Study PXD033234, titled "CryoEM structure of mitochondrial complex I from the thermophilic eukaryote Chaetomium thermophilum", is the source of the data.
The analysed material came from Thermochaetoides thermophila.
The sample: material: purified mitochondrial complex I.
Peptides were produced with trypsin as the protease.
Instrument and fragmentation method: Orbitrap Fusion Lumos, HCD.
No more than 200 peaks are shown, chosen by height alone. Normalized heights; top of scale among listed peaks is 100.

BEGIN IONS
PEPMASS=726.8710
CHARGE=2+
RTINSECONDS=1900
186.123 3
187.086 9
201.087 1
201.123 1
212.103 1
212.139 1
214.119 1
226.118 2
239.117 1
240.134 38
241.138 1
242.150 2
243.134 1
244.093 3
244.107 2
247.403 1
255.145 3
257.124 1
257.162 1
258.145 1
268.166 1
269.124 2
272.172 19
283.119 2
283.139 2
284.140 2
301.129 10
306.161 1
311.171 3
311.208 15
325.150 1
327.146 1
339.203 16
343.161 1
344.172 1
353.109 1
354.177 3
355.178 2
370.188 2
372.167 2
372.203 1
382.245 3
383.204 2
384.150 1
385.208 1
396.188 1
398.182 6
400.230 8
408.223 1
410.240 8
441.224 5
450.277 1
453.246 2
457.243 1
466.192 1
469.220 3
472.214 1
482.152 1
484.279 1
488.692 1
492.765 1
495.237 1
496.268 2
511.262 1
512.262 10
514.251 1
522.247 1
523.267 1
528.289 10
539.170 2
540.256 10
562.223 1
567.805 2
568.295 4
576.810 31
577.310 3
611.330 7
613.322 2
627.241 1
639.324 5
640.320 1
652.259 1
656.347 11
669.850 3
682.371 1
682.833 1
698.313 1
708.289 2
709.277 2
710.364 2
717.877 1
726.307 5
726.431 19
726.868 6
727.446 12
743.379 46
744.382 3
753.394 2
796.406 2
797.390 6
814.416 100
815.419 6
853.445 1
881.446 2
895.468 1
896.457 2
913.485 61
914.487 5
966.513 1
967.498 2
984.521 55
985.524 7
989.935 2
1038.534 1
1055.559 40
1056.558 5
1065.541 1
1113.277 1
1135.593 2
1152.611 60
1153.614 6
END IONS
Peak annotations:
272.172,y(2) +PR
400.230,y(3) +Q
528.289,y(4) +Q
656.347,y(5) +Q
743.379,y(6) +S
814.416,y(7) +A
913.485,y(8) +V
457.243,y(8) 2+
984.521,y(9) +A
492.765,y(9) 2+
1055.559,y(10) +A
1152.611,y(11) +P
576.810,y(11) 2+
669.850,y(12) 2+ +W
301.129,b(3) +GGW
398.182,b(4) +P
469.220,b(5) +A
540.256,b(6) +A
639.324,b(7) +V
710.364,b(8) +A
797.390,b(9) +S
255.145,y(2)-NH3
383.204,y(3)-NH3
511.262,y(4)-NH3
796.406,y(7)-H2O
895.468,y(8)-H2O
896.457,y(8)-NH3
966.513,y(9)-H2O
967.498,y(9)-NH3
1038.534,y(10)-NH3
1135.593,y(11)-NH3
567.805,y(11)-H2O 2+
568.295,y(11)-NH3 2+
283.119,b(3)-H2O
522.247,b(6)-H2O
370.188,a(4)
441.224,a(5)
512.262,a(6)
611.330,a(7)
682.371,a(8)
726.868,parent 2+
226.118,int QP
240.134,int PAA
242.150,int AAV
244.107,int GW
257.124,int QQ
258.145,int VAS
284.140,int WP
339.203,int PAAV
354.177,int QQP
355.178,int WPA
410.240,int PAAVA
472.214,int SQQQ
241.138,int PAA iso1
577.310,y(11) 2+ iso1
744.382,y(6) iso1
815.419,y(7) iso1
914.487,y(8) iso1
985.524,y(9) iso1
1056.558,y(10) iso1
1153.614,y(11) iso1
ID: GGWPAAVASQQQPR, probability 0.99
Modifications: none
Chemical formula: C63H97N21O19
Calculated mass: 1451.7270 Da
Mass error: +0.3 ppm
Cleavages seen: 11 of 13
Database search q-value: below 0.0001
Organism: Chaetomium thermophilum
Neutral mass: 1451.727 Da